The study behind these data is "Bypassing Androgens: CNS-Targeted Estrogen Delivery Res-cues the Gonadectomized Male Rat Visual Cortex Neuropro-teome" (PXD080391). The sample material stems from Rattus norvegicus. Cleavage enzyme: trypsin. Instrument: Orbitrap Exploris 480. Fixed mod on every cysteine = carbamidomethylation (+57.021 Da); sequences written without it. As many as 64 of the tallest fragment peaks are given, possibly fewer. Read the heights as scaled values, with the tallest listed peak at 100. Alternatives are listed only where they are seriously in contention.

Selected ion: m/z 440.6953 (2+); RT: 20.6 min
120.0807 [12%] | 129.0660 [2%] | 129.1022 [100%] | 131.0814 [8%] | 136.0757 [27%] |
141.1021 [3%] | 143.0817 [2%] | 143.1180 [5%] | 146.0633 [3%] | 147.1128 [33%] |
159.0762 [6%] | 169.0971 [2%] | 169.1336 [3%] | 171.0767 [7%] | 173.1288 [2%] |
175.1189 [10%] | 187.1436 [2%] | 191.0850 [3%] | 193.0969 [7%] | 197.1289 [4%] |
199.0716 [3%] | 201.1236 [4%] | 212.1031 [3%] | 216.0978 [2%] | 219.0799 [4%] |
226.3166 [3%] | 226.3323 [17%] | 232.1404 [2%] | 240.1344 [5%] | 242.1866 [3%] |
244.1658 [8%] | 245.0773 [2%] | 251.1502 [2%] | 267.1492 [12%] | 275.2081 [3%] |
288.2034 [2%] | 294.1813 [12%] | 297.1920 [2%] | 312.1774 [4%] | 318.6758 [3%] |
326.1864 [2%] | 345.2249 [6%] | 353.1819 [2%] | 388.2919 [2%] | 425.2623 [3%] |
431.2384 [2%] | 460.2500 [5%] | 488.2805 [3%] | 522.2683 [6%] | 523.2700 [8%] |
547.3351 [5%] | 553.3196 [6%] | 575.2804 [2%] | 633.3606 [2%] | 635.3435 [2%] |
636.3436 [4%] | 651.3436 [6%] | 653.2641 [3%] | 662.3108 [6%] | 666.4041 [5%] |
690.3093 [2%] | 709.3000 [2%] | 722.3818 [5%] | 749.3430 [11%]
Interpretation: MSSDDGIR
ID confidence: 0.90
PTMs: none
Formula: C33H57N11O15S
Theoretical neutral mass: 879.3756 Da
Precursor error: +0.5 ppm
Bonds covered: 7 of 7
Organism: Rattus norvegicus
Measured neutral mass: 879.376 Da
Fragment ions:
120.0807 [12%] = ? | 129.0660 [2%] = ? | 129.1022 [100%] = ? | 131.0814 [8%] = ? | 136.0757 [27%] = ? |
141.1021 [3%] = ? | 143.0817 [2%] = ? | 143.1180 [5%] = ? | 146.0633 [3%] = ? | 147.1128 [33%] = ? |
159.0762 [6%] = ? | 169.0971 [2%] = ? | 169.1336 [3%] = ? | 171.0767 [7%] = ? | 173.1288 [2%] = ? |
175.1189 [10%] = y1 | 187.1436 [2%] = ? | 191.0850 [3%] = a2 | 193.0969 [7%] = ? | 197.1289 [4%] = ? |
199.0716 [3%] = ? | 201.1236 [4%] = ? | 212.1031 [3%] = ? | 216.0978 [2%] = ? | 219.0799 [4%] = b2 |
226.3166 [3%] = ? | 226.3323 [17%] = ? | 232.1404 [2%] = ? | 240.1344 [5%] = ? | 242.1866 [3%] = ? |
244.1658 [8%] = ? | 245.0773 [2%] = ? | 251.1502 [2%] = ? | 267.1492 [12%] = ? | 275.2081 [3%] = ? |
288.2034 [2%] = y2 | 294.1813 [12%] = ? | 297.1920 [2%] = ? | 312.1774 [4%] = ? | 318.6758 [3%] = ? |
326.1864 [2%] = ? | 345.2249 [6%] = y3 | 353.1819 [2%] = ? | 388.2919 [2%] = ? | 425.2623 [3%] = ? |
431.2384 [2%] = ? | 460.2500 [5%] = y4 | 488.2805 [3%] = ? | 522.2683 [6%] = ? | 523.2700 [8%] = ? |
547.3351 [5%] = ? | 553.3196 [6%] = ? | 575.2804 [2%] = y5 | 633.3606 [2%] = ? | 635.3435 [2%] = ? |
636.3436 [4%] = ? | 651.3436 [6%] = ? | 653.2641 [3%] = ? | 662.3108 [6%] = y6 | 666.4041 [5%] = ? |
690.3093 [2%] = ? | 709.3000 [2%] = ? | 722.3818 [5%] = ? | 749.3430 [11%] = y7